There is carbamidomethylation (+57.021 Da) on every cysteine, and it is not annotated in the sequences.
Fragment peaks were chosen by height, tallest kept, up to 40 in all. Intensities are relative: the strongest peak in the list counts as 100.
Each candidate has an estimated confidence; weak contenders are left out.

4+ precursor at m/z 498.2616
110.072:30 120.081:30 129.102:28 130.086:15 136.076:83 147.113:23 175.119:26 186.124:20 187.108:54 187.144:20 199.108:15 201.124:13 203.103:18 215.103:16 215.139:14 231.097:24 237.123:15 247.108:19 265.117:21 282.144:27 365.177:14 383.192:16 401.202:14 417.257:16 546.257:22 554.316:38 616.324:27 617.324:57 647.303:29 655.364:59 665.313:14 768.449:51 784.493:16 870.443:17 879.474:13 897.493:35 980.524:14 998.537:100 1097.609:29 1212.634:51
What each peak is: y1 +K 147.113, y3 +NR 417.257, y4 +H 554.316, y5 +T 655.364, y6 +L 768.449, y7 +E 897.493, y8 +T 998.537, y9 +V 1097.609, y10 +D 1212.634, b2 +TP 199.108, b4 +TT 401.202, b6 +YT 665.313, y1-H2O 129.102, y1-NH3 130.086, y7-H2O 879.474, y8-H2O 980.524, b3-H2O 282.144, b4-H2O 383.192, b5-H2O 546.257, b6-H2O 647.303, int. DV-CO 187.108, int. TL-CO 187.144, int. VT 201.124, int. TT 203.103, int. DV 215.103, int. TL 215.139, int. TE 231.097, int. TY-CO 237.123, int. TY-H2O 247.108, int. TY 265.117, Imm-H 110.072, Imm-Y 136.076
Peptide matches:
  TPTTYTLDVTELTHNRK [0.98]
Modifications: none | Calculated monoisotopic mass: 1989.0167 Da | Bond coverage: 12 of 16 | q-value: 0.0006 | Observed mass: 1989.017 Da

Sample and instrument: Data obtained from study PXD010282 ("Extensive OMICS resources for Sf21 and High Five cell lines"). Organisms in this study: Spodoptera frugiperda and Trichoplusia ni. Conditions of this sample: strain: Sf21; material: cells; extract: tryptic peptides, high pH reversed-phase prefractionated; method: MaxQuant Andromeda peak list, HCD FTMS. Digested with trypsin. Processing: isotope clusters collapsed and converted to charge 1; other peaks left as measured.